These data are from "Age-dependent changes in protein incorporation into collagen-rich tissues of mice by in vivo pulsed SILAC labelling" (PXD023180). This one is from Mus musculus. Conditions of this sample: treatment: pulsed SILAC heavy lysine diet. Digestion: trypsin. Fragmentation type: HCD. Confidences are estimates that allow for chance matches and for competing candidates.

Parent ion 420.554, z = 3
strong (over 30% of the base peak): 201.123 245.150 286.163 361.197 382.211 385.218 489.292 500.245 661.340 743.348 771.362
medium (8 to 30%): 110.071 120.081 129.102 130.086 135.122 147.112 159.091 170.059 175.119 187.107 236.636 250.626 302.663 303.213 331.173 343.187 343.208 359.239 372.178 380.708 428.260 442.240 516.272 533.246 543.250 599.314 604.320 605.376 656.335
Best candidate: DLRDVGDWRK - 99%
Theoretical neutral mass: 1258.6418 Da; Bonds covered: 9 of 9; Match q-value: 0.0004; Protein: Troponin I, fast skeletal muscle (Tnni2, P13412); Residues: 154-163; Species: Mus musculus; Measured neutral mass: 1258.640 Da
Marked peaks: 489.292 (y3); 500.245 (b4); 245.150 (y3(2+)); 201.123 (a2); 661.340 (y5); 385.218 (b3); 382.211 (y9(3+)); 771.362 (b7); 656.335 (b6); 604.320 (y4); 331.173 (y5(2+)); 380.708 (y6(2+)); 236.636 (y3-NH3(2+)); 303.213 (y2); 159.091 (imm. W); 250.626 (b4(2+)); 129.102 (y1-H2O); 147.112 (y1); 516.272 (y8(2+)); 302.663 (y4(2+)); 130.086 (y1-NH3); 599.314 (b5); 343.187 (int. WR)